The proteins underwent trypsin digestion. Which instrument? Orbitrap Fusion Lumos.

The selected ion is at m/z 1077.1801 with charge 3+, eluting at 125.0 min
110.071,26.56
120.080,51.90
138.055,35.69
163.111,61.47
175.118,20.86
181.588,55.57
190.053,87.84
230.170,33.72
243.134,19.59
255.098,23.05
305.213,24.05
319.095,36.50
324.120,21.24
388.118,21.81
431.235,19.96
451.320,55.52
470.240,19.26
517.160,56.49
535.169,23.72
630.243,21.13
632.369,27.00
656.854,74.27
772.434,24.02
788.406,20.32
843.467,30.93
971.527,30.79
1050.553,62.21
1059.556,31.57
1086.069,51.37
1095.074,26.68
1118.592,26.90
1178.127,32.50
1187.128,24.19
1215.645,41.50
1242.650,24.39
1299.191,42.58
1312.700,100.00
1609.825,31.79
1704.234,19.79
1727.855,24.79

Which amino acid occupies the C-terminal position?
Arginine, i.e. R.

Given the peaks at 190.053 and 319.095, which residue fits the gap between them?
The peaks are 129.042 apart, matching glutamate (E) with residue mass 129.043.

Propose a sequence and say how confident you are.
1. (ac)-M(ox)ESELEALAPRPAS(ph)PAEPPFQALVEAAGGR: 99%

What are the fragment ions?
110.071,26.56 ?
120.080,51.90 imm. F
138.055,35.69 ?
163.111,61.47 ?
175.118,20.86 y1
181.588,55.57 ?
190.053,87.84 b1
230.170,33.72 ?
243.134,19.59 int EL
255.098,23.05 b2-CH4SO
305.213,24.05 ?
319.095,36.50 b2
324.120,21.24 ?
388.118,21.81 b3-H2O
431.235,19.96 y5
451.320,55.52 ?
470.240,19.26 int PPFQ
517.160,56.49 b4-H2O
535.169,23.72 b4
630.243,21.13 b5-H2O
632.369,27.00 ?
656.854,74.27 y13²⁺
772.434,24.02 y8
788.406,20.32 ?
843.467,30.93 y9
971.527,30.79 y10
1050.553,62.21 y21-H3PO4²⁺
1059.556,31.57 ?
1086.069,51.37 y22-H3PO4²⁺
1095.074,26.68 ?
1118.592,26.90 y11
1178.127,32.50 y24-H3PO4²⁺
1187.128,24.19 ?
1215.645,41.50 y12
1242.650,24.39 y25-H3PO4²⁺
1299.191,42.58 y26-H3PO4²⁺
1312.700,100.00 y13
1609.825,31.79 y16
1704.234,19.79 ?
1727.855,24.79 ?

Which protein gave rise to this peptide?
Uncharacterized protein C2orf72 homolog (Q9CYS6), residues 1 to 30 (other genes whose proteins hold it: 1).